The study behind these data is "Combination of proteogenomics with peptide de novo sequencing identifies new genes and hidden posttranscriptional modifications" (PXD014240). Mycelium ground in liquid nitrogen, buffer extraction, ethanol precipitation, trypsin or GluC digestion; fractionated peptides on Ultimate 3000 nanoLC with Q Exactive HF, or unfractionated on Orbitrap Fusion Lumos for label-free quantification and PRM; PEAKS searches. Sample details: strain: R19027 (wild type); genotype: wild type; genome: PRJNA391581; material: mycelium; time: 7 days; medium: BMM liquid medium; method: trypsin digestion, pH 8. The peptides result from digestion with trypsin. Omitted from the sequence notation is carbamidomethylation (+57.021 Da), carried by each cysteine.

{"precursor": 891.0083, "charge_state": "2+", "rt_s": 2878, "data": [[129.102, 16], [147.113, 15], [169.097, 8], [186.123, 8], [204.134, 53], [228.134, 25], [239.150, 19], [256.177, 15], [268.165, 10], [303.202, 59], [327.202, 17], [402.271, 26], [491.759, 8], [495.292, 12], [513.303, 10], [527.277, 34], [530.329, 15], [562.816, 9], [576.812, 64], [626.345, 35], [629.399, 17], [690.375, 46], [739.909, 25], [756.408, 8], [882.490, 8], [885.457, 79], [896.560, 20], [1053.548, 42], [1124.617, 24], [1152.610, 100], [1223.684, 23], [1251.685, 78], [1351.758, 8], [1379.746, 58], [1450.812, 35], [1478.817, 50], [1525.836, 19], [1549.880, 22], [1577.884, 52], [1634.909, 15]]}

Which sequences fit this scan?
- VRPFGGAAEPAVVQVVGK [99%]

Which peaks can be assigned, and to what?
ion	m/z
y1	147.113
y2	204.134
y3	303.202
y4	402.271
y5	530.329
y6	629.399
y9	896.560
y10²⁺	513.303
y16	1525.836
b2	256.177
b8	756.408
b9	885.457
b10²⁺	491.759
b11	1053.548
b11²⁺	527.277
b12	1152.610
b12²⁺	576.812
b13	1251.685
b13²⁺	626.345
b14	1379.746
b14²⁺	690.375
b15	1478.817
b15²⁺	739.909
b16	1577.884
b17	1634.909
y1-H2O	129.102
y2-H2O	186.123
b2-NH3	239.150
a12	1124.617
a13	1223.684
a15	1450.812
a16	1549.880
precursor-NH3²⁺	882.490
int(PA)	169.097
int(VQ)	228.134
int(PAV)	268.165
int(VVQ)	327.202
int(PAVVQ)	495.292

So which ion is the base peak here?
m/z 1152.610 is assigned as b12, that is, the first 12 residues (VRPFGGAAEPAV), charge 1+.